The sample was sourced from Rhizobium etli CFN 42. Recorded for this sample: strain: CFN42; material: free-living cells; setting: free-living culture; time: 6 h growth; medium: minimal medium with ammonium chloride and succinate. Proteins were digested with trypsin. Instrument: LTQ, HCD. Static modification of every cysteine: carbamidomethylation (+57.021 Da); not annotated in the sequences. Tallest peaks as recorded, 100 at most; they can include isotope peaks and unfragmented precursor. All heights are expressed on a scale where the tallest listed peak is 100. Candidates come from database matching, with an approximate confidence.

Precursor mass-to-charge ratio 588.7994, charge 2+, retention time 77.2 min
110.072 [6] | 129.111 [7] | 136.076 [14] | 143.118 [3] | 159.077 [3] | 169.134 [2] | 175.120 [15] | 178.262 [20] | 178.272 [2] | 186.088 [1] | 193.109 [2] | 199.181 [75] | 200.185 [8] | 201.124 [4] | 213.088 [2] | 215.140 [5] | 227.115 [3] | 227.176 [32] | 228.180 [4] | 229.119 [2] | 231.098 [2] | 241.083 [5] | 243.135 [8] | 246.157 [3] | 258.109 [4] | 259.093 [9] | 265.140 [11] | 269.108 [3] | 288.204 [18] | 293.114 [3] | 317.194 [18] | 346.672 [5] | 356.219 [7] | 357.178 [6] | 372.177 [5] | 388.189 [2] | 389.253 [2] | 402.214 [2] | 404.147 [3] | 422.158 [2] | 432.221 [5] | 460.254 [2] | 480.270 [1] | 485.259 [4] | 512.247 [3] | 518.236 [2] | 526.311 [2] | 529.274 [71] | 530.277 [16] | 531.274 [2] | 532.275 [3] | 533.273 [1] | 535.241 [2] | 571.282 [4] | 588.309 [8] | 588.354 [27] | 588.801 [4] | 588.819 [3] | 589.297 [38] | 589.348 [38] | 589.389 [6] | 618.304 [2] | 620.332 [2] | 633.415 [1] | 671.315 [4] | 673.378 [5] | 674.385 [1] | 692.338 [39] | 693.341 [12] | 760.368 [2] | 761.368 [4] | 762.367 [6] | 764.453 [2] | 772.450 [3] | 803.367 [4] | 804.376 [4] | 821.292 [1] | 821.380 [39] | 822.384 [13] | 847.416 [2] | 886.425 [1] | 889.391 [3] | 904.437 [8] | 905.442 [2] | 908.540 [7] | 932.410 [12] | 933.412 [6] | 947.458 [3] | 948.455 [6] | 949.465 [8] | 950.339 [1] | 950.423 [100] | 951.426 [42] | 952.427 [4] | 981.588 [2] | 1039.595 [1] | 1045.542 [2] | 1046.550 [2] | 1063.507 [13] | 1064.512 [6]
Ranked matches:
1. LLEEYPDAAR [99%]
Elemental formula: C52H81N13O18; Calculated mass: 1175.5823 Da; Cleavages seen: 9 of 9; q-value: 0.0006; Measured neutral mass: 1175.584 Da; Order taken from the database: none
What each peak is:
950.42  y8
199.18  a2
529.27  y5
951.43  y8 13C
692.34  y6
821.38  y7
227.18  b2
317.19  y3
530.28  y5 13C
175.12  y1
136.08  Imm-Y
822.38  y7 13C
1063.51  y9
932.41  y8-H2O
693.34  y6 13C
265.14  y5++
259.09  int. EE
243.14  int. LE
200.19  a2 13C
356.22  b3
1064.51  y9 13C
933.41  y8-H2O 13C
346.67  y6++
372.18  int. LEE
432.22  y4
215.14  int. LE-CO
241.08  int. EE-H2O
803.37  y7-H2O
258.11  int. DAA
228.18  b2 13C
588.80  precursor++
952.43  y8 13C2
485.26  b4
804.38  y7-H2O 13C
512.25  y5-NH3
293.11  int. EY
246.16  y2
404.15  int. EEY-H2O
535.24  int. LEEY
422.16  int. EEY
213.09  int. PD
231.10  int. EE-CO